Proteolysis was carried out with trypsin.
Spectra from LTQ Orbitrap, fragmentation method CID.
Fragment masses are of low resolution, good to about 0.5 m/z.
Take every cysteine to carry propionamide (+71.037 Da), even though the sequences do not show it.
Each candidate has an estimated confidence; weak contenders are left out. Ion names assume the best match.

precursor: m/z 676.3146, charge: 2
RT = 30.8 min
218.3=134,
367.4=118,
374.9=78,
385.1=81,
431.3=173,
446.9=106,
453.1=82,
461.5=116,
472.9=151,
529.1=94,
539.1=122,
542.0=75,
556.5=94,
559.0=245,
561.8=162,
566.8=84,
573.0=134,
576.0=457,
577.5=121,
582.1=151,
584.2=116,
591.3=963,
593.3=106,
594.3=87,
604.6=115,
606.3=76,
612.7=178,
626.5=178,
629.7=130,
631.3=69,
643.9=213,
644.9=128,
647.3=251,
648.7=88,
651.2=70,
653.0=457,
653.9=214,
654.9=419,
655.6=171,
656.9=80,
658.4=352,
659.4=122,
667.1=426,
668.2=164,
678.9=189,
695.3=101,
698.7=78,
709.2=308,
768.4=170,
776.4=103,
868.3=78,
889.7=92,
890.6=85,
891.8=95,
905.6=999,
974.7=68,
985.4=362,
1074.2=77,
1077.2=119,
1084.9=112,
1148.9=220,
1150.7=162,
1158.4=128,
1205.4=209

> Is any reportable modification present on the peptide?
No modifications to list.

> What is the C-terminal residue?
Lysine [K].

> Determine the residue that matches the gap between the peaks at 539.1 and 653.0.
A gap of 113.9 fits asparagine (N), residue mass 114.0.

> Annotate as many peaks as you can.
367.4 is y3 +YGK, 539.1 is y5 +GD, 653.0 is y6 +N, 768.4 is y7 +D, 905.6 is y8 +H, 591.3 is y10^2+ +YL, 584.2 is b5, 985.4 is b9, 1205.4 is b11 +YG, 556.5 is a5, 667.1 is precursor-H2O^2+, 653.9 is y6 M+1

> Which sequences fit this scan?
VAYLHDNGDYGK - near certain

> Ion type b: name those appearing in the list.
b5, b9 and b11.